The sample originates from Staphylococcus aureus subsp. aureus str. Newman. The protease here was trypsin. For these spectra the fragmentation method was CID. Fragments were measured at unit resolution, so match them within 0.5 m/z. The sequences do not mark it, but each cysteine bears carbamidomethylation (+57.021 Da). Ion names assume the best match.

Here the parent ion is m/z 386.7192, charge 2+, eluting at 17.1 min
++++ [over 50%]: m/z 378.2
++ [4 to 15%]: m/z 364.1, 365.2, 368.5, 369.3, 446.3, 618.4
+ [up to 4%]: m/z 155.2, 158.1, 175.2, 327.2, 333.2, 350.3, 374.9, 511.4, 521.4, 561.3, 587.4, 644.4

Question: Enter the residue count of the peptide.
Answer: Number of residues: 7.

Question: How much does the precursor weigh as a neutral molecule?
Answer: First m/z − 1.00728, then × 2: 771.424 Da.

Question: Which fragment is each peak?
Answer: {"y1": 175.2, "y3": 333.2, "y4": 446.3, "y5": 561.3, "y6": 618.4, "b1": 155.2, "b3": 327.2, "b5": 511.4}

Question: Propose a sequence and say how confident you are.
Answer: {"[Delta:H(2)C(2)]-KGDLASR": "highly likely, 85%"}